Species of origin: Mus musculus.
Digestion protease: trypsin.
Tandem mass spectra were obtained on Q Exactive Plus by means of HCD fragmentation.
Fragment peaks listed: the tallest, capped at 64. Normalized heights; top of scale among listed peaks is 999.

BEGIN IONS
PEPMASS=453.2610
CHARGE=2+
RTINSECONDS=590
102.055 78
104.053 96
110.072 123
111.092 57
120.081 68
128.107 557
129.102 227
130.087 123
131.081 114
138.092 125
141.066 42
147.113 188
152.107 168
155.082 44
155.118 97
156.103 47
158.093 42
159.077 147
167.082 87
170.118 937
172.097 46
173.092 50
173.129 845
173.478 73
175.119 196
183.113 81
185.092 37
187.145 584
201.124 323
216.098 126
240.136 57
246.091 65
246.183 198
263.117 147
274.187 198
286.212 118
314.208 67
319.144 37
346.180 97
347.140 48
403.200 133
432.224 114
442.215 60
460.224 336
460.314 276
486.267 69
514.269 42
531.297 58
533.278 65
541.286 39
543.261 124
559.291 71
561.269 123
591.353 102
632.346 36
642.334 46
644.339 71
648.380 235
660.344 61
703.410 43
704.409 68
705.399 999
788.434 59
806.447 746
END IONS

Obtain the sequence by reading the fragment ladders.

The neutral mass is 904.507 Da for the 2+ precursor at m/z 453.2610.

y ladder (C-terminus first), start = water + proton (19.018):
y1 147.113: +128.095 = K
y2 246.183: +99.070 = V
y? 460.314: +214.131 = a mass that would fit L/I + T
y? 591.353: +131.039 = M
y? 648.380: +57.027 = G
y? 705.399: +57.019 = G
y? 806.447: +101.048 = T
Gap between the last y ion and the whole peptide (MH+): 99.07 = V

b ions: N-terminus first, starting mass one proton (1.007):
b2 201.124: +200.117 = a mass that would fit L/I + S, or T + V
b? 660.344: +459.220 = a gap, left open
The whole peptide (MH+ - H2O) lies 227.16 above the last b ion, matching a mass that would fit K + V

Reading, N- to C-terminus: VTGGM{214.131}VK (unresolved stretches are given as masses).

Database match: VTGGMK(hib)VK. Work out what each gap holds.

- K(hib): calculated 214.132, observed 214.131
Total: 904.505 Da calculated, 904.507 Da from the precursor.

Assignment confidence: 90%
Identified fragments:
y6 705.399
a2 173.129
y7 806.447
int. GGMK(hib) 460.224
b2 201.124
y3 460.314
y5 648.380
y1-H2O 129.102
y2 246.183
y1 147.113
int. TG 159.077
int. GMK(hib) 403.200
int. TGG 216.098
y1-NH3 130.087
int. K(hib)V-CO 286.212
int. TG-CO 131.081
y4 591.353
int. MK(hib) 346.180
Imm-M 104.053
b2-H2O 183.113
int. K(hib)V 314.208
int. GGM 246.091
b6 660.344
y7-H2O 788.434
b3-H2O 240.136
int. TGGM 347.140
b6-H2O 642.334
int. TG-H2O 141.066
a6 632.346